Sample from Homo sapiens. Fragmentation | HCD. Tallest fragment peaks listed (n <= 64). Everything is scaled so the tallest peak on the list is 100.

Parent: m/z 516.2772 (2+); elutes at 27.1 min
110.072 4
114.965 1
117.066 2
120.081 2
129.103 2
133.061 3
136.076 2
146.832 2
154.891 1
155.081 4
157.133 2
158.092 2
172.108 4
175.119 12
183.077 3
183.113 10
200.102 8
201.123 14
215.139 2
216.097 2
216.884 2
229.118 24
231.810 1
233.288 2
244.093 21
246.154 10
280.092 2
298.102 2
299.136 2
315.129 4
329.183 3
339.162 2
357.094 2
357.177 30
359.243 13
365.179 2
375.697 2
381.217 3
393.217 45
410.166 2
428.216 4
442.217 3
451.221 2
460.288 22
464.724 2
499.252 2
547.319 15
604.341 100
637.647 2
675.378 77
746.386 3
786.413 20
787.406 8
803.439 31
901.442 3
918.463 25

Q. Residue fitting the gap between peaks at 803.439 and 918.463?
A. A gap of 115.024 fits aspartate (D), residue mass 115.027.

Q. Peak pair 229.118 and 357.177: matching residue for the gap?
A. Peak-to-peak difference 128.059; matches glutamine (Q), residue mass 128.059.

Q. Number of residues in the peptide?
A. It contains 10 residues.

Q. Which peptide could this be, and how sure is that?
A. LDQAGSTLAR
Chance of being right: 99%

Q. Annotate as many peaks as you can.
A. y_1-NH3 = 158.092, int(QA-CO) = 172.108, y_1 = 175.119, int(QA) = 200.102, a_2 = 201.123, int(TL) = 215.139, int(AGS) = 216.097, b_2 = 229.118, int(DQ) = 244.093, y_2 = 246.154, int(DQA) = 315.129, a_3 = 329.183, b_3-H2O = 339.162, b_3 = 357.177, y_3 = 359.243, y_8-H2O++ = 393.217, b_4 = 428.216, y_9-NH3++ = 451.221, y_4 = 460.288, y_5 = 547.319, y_6 = 604.341, y_7 = 675.378, y_8 = 803.439, y_9-NH3 = 901.442, y_9 = 918.463

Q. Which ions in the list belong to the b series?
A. b2, b3 and b4.

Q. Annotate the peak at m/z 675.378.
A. The peak at m/z 675.378 belongs to y_7, i.e. the last 7 residues (AGSTLAR), charge 1+.

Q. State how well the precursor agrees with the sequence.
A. Theoretical m/z = 516.2776, thus error = -0.8 ppm.

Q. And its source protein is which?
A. Heme oxygenase 2 (HMOX2, P30519), residues 237 to 246.